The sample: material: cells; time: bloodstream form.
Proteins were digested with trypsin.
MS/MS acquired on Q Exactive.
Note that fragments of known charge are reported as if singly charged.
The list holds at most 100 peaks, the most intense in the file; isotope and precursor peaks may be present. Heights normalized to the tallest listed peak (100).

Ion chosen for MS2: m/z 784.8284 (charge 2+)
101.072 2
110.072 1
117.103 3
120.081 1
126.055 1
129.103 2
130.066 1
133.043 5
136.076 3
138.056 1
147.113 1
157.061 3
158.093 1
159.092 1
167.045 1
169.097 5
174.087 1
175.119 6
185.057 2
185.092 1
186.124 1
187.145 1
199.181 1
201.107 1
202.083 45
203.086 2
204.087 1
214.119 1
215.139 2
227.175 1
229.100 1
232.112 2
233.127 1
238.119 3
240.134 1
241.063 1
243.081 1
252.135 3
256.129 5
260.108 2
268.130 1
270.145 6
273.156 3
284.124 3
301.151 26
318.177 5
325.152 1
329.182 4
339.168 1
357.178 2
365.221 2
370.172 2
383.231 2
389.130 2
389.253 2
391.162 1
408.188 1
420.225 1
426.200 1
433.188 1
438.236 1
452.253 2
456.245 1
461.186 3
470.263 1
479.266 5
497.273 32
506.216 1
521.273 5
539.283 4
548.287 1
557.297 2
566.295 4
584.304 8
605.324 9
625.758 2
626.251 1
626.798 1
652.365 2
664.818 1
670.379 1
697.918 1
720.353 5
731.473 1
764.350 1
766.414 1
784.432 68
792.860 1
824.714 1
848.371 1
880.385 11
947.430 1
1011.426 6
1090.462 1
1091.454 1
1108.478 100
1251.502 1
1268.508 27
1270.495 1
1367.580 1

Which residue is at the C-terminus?
The residue is arginine (R).

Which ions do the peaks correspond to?
175.119 -> y1; 389.253 -> y3; 605.324 -> y5; 720.353 -> y6; 880.385 -> y7; 1011.426 -> y8; 506.216 -> y8 2+; 1108.478 -> y9; 1268.508 -> y10; 1367.580 -> y11; 202.083 -> b2; 301.151 -> b3; 461.186 -> b4; 158.093 -> y1-NH3; 1090.462 -> y9-H2O; 625.758 -> y10-H2O 2+; 626.251 -> y10-NH3 2+; 185.057 -> b2-NH3; 284.124 -> b3-NH3; 174.087 -> a2; 273.156 -> a3; 433.188 -> a4; 186.124 -> NV-CO internal; 187.145 -> TL-CO internal; 201.107 -> PM-CO internal; 214.119 -> NV internal; 215.139 -> TL internal; 229.100 -> PM internal; 232.112 -> VC(cam)-CO internal; 260.108 -> VC(cam) internal; 389.130 -> C(cam)PM internal; 133.043 -> C(cam) immonium; 203.086 -> b2 iso1; 204.087 -> b2 iso2

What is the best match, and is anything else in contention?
{"SNVC(cam)PMC(cam)DSETLR": "very strong"}

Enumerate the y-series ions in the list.
y1, y3, y5, y6, y7, y8, y9, y10 and y11.

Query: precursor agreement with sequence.
The theoretical m/z is 784.8287, which gives an error of -0.4 ppm.

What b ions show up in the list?
b2, b3 and b4.

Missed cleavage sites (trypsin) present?
No, none.